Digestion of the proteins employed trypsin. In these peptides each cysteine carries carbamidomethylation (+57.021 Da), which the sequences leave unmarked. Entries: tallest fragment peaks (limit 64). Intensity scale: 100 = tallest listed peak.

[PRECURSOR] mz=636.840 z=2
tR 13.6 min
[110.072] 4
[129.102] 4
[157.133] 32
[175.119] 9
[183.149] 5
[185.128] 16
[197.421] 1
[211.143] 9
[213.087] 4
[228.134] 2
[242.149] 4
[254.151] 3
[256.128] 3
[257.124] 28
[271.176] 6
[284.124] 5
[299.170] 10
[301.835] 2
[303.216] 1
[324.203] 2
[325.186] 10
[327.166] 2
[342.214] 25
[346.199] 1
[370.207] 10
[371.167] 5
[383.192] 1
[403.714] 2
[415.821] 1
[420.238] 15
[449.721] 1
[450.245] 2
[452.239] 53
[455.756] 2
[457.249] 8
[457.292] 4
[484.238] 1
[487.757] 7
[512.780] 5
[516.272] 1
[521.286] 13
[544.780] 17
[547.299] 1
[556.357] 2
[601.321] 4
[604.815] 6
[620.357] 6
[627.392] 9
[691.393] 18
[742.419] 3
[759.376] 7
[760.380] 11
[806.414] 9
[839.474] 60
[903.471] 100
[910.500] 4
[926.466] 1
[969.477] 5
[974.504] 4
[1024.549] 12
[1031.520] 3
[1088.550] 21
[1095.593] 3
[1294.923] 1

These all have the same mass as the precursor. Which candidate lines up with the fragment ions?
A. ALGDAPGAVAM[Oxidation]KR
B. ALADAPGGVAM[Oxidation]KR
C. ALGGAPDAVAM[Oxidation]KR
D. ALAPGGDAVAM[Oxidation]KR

Option: C; peptide: ALGGAPDAVAM[Oxidation]KR.

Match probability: 99%
Identified fragments:
* 175.119 = y1
* 303.216 = y2
* 450.245 = y3
* 521.286 = y4
* 620.357 = y5
* 691.393 = y6
* 346.199 = y6++
* 806.414 = y7
* 403.714 = y7++
* 903.471 = y8
* 452.239 = y8++
* 974.504 = y9
* 487.757 = y9++
* 1031.520 = y10
* 516.272 = y10++
* 1088.550 = y11
* 544.780 = y11++
* 601.321 = y12++
* 185.128 = b2
* 242.149 = b3
* 299.170 = b4
* 370.207 = b5
* 556.357 = y5-CH4SO
* 627.392 = y6-CH4SO
* 742.419 = y7-CH4SO
* 839.474 = y8-CH4SO
* 420.238 = y8-CH4SO++
* 455.756 = y9-CH4SO++
* 1024.549 = y11-CH4SO
* 512.780 = y11-CH4SO++
* 157.133 = a2
* 271.176 = a4
* 342.214 = a5
* 213.087 = PD internal
* 228.134 = LGG internal
* 284.124 = APD internal
* 383.192 = PDAV internal